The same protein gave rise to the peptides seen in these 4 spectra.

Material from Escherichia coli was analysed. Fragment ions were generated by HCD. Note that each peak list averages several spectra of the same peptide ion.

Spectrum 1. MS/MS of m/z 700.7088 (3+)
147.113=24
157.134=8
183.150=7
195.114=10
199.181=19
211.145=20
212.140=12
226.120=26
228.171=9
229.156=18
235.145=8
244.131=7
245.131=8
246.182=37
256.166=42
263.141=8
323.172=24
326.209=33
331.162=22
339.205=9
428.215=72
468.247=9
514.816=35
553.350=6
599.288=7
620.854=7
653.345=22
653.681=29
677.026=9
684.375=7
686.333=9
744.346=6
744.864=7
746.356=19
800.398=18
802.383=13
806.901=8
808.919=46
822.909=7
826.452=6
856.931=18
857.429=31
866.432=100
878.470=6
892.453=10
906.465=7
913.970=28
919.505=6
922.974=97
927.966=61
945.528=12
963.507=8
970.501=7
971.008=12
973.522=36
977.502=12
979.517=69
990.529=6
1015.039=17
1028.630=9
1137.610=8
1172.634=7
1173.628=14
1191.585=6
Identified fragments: 147.113 (y1 +K), 246.182 (y2 +V), 1028.630 (y8), 514.816 (y8(2+)), 620.854 (y10(2+) +PD), 808.919 (y13(2+) +C(cam)L(diox)A), 866.432 (y14(2+) +D), 922.974 (y15(2+) +I), 979.517 (y16(2+) +L), 653.345 (y16(3+)), 1015.039 (y17(2+) +A), 677.026 (y17(3+)), 256.166 (b3 +AAL), 806.901 (b14(2+)), 927.966 (b16(2+) +IE), 977.502 (b17(2+) +V), 229.156 (y2-NH3), 800.398 (y13-NH3(2+)), 857.429 (y14-H2O(2+)), 913.970 (y15-H2O(2+)), 970.501 (y16-H2O(2+)), 971.008 (y16-NH3(2+)), 228.171 (a3), 653.681 (y16(3+)+i)
Best candidate: AALIDC(cam)L(diox)APDRRVEIEVK [0.99]

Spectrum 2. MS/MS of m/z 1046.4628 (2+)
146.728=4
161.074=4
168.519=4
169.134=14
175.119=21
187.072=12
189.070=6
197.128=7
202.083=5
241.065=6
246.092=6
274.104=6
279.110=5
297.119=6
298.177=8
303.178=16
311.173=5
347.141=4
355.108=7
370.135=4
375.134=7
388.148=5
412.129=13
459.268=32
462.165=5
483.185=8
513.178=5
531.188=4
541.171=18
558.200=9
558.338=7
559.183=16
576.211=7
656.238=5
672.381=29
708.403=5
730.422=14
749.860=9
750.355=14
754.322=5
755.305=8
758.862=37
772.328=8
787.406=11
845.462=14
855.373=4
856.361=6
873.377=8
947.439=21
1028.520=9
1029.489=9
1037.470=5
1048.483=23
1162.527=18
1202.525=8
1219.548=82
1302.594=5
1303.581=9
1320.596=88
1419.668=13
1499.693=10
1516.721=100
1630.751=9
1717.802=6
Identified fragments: 175.119 (y1 +R), 303.178 (y2 +Q), 459.268 (y3 +K(fo)), 558.338 (y4 +V), 672.381 (y5 +N), 787.406 (y6 +D), 947.439 (y7 +C(cam)), 1048.483 (y8 +T), 1162.527 (y9 +N), 1219.548 (y10 +G), 1320.596 (y11 +T), 1419.668 (y12 +V), 1516.721 (y13 +P), 758.862 (y13(2+)), 1630.751 (y14 +N), 1717.802 (y15 +S), 189.070 (b2 +GM), 246.092 (b3 +G), 375.134 (b4 +E), 462.165 (b5 +S), 576.211 (b6 +N), 772.328 (b8 +PV), 873.377 (b9 +T), 1202.525 (y10-NH3), 1302.594 (y11-H2O), 1303.581 (y11-NH3), 1499.693 (y13-NH3), 749.860 (y13-H2O(2+)), 750.355 (y13-NH3(2+)), 558.200 (b6-H2O), 559.183 (b6-NH3), 656.238 (b7-NH3), 754.322 (b8-H2O), 755.305 (b8-NH3), 855.373 (b9-H2O), 161.074 (a2), 347.141 (a4), 169.134 (int PV-CO), 187.072 (int GE), 197.128 (int PV), 202.083 (int SN), 274.104 (int GES), 298.177 (int PVT), 311.173 (int NPV), 388.148 (int GESN)
Best candidate: GMGESNPVTGNTC(cam)DNVK(fo)QR [0.99]

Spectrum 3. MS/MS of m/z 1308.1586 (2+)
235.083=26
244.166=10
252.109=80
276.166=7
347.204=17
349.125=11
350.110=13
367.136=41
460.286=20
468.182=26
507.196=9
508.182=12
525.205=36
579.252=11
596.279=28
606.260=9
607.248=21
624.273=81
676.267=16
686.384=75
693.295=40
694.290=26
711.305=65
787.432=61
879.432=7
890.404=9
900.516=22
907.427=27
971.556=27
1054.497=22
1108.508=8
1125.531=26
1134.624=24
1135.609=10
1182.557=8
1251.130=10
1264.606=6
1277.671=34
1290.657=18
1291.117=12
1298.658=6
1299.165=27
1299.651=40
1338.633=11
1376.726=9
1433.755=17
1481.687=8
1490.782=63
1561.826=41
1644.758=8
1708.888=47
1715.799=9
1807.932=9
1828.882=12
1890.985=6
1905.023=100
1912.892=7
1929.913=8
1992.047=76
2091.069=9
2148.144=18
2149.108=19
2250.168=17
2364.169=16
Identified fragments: 276.166 (y2 +TR), 347.204 (y3 +A), 460.286 (y4 +I), 686.384 (y6 +PE), 787.432 (y7 +T), 900.516 (y8 +I), 971.556 (y9 +A), 1134.624 (y10 +Y), 1277.671 (y11 +E(me)), 1376.726 (y12 +V), 1433.755 (y13 +G), 1490.782 (y14 +G), 1561.826 (y15 +A), 1708.888 (y16 +F), 1807.932 (y17 +V), 1905.023 (y18 +P), 1992.047 (y19 +S), 2148.144 (y21 +GV), 2364.169 (y23 +DT), 1251.130 (y24(2+) +H), 252.109 (b2 +NH), 367.136 (b3 +D), 468.182 (b4 +T), 525.205 (b5 +G), 624.273 (b6 +V), 711.305 (b7 +S), 907.427 (b9 +PV), 1054.497 (b10 +F), 1125.531 (b11 +A), 1182.557 (b12 +G), 1338.633 (b14 +GV), 1481.687 (b15 +E(me)), 1644.758 (b16 +Y), 1715.799 (b17 +A), 1828.882 (b18 +I), 1929.913 (b19 +T), 235.083 (b2-NH3), 349.125 (b3-H2O), 350.110 (b3-NH3), 507.196 (b5-H2O), 508.182 (b5-NH3), 606.260 (b6-H2O), 607.248 (b6-NH3), 693.295 (b7-H2O), 890.404 (b9-NH3), 1108.508 (b11-NH3), 1912.892 (b19-NH3), 596.279 (a6), 879.432 (a9), 1299.165 (prec-H2O(2+)), 1299.651 (prec-NH3(2+)), 694.290 (b7-H2O+i), 1135.609 (y10+i)
Best candidate: NHDTGVSPVFAGGVE(me)YAITPEIATR [0.99]

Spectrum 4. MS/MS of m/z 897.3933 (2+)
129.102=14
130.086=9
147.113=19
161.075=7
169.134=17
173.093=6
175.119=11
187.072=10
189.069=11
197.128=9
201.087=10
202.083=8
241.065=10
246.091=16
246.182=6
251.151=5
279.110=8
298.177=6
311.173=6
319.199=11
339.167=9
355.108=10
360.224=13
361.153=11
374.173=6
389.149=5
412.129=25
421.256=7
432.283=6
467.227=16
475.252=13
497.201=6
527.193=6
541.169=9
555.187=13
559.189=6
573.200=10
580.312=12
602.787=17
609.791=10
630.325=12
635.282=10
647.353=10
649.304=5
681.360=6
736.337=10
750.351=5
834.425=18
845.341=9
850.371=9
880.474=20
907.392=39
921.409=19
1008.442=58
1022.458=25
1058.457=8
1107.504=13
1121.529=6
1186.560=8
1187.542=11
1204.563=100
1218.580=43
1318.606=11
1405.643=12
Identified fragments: 147.113 (y1 +K), 246.182 (y2 +V), 360.224 (y3 +N), 475.252 (y4 +D), 635.282 (y5 +C(cam)), 736.337 (y6 +T), 850.371 (y7 +N), 907.392 (y8 +G), 1008.442 (y9 +T), 1107.504 (y10 +V), 1204.563 (y11 +P), 602.787 (y11(2+)), 189.069 (b2 +GM), 246.091 (b3 +G), 1058.457 (b11), 129.102 (y1-H2O), 130.086 (y1-NH3), 1186.560 (y11-H2O), 1187.542 (y11-NH3), 573.200 (b6-NH3), 161.075 (a2), 169.134 (int PV-CO), 187.072 (int GE), 197.128 (int PV), 298.177 (int PVT), 374.173 (int TGNT)
Best candidate: GMGESN(me)PVTGNTC(cam)DNVK [0.99]

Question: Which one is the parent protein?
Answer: Outer membrane protein A (ompA, P0A910).

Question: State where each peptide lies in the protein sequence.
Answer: NHDTGVSPVFAGGVEYAITPEIATR (135-159), GMGESNPVTGNTCDNVK (299-315), GMGESNPVTGNTCDNVKQR (299-317), AALIDCLAPDRRVEIEVK (318-335).

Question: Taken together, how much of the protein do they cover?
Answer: They account for 62 of the protein's 346 residues (18%).